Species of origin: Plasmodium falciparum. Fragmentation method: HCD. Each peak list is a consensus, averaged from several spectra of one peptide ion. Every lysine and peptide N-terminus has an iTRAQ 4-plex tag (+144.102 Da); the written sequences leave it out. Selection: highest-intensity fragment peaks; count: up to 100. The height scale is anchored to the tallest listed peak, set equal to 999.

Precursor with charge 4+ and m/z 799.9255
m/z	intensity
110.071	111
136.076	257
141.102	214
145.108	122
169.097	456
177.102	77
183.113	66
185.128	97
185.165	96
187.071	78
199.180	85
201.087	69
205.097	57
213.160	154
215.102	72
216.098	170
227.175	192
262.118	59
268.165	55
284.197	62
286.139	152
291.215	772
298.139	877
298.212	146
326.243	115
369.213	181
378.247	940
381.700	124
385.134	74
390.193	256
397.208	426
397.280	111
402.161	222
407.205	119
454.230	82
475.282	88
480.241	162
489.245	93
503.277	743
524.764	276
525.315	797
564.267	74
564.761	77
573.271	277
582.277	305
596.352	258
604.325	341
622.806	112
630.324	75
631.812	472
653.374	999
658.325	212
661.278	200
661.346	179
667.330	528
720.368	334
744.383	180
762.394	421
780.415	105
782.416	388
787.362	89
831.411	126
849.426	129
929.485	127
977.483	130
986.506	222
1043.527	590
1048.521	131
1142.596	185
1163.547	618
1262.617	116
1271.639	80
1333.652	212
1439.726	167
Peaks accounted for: 291.215 = y1, 378.247 = y2, 525.315 = y3, 596.352 = y4, 653.374 = y5, 782.416 = y6, 929.485 = y7, 986.506 = y8, 1043.527 = y9, 1142.596 = y10, 1271.639 = y11, 1439.726 = y13, 720.368 = y13²⁺, 390.193 = b2, 503.277 = b3, 604.325 = b4, 661.346 = b5, 762.394 = b6, 849.426 = b7, 977.483 = b8, 1048.521 = b9, 1163.547 = b10, 1262.617 = b11, 1333.652 = b12, 744.383 = b6-H2O, 831.411 = b7-H2O, 475.282 = a3, 141.102 = int. PA-CO, 169.097 = int. PA, 177.102 = int. GF-CO, 185.128 = int. AL, 185.165 = int. LV-CO, 187.071 = int. AD, 199.180 = int. LL-CO, 201.087 = int. AE, 205.097 = int. GF, 213.160 = int. LV, 215.102 = int. DV, 216.098 = int. SQ, 227.175 = int. LL, 262.118 = int. GGF, 268.165 = int. VPA, 284.197 = int. VAL, 286.139 = int. ADV, 298.139 = int. PAE, 298.212 = int. ALL, 326.243 = int. LLV, 397.208 = int. VPAE, 397.280 = int. VALL, 402.161 = int. SQAD, 454.230 = int. PAEVG, 145.108 = cleaved tag
Candidate: NMITGTSQADVALLVVPAEVGGFEGAFSK, probability 99%
Mods: only the fixed ones
Molecular formula: C137[13C]6H230N34[15N]2O44S
Calculated monoisotopic mass: 3195.6729 Da
Share of listed intensity explained: 78%